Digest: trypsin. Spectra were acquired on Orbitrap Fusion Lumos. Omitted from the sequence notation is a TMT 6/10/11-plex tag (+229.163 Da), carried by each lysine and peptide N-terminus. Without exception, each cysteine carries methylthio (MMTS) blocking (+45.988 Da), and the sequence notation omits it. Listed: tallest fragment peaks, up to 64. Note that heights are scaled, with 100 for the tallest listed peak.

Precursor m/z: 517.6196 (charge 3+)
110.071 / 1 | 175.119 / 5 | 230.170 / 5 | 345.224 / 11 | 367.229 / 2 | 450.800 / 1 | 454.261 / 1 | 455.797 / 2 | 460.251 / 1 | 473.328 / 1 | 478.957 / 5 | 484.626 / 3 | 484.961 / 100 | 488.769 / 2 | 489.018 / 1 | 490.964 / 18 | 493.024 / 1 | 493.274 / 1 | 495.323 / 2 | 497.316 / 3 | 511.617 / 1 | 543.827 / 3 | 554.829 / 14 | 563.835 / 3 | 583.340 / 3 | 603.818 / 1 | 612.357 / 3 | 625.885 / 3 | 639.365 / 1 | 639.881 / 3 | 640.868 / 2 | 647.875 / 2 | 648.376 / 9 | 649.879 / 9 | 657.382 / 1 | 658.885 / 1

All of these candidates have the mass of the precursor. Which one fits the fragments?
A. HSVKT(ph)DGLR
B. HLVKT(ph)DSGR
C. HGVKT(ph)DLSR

HSVKT(ph)DGLR, labeled A. How many b and y ions match? 7 for A, 2 for B and 2 for C.

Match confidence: probable, 95%
Identified fragments:
  110.07 Imm-H
  175.12 y1
  230.17 whole tag
  345.22 y3
  367.23 b1
  454.26 b2
  455.80 b4(2+)
  460.25 y4
  484.96 p-H3PO4(3+)
  497.32 b5-H3PO4(2+)
  511.62 p-H2O(3+)
  543.83 y8-H3PO4(2+)
  554.83 b6-H3PO4(2+)
  583.34 b7-H3PO4(2+)
  603.82 b6(2+)
  639.88 b8-H3PO4(2+)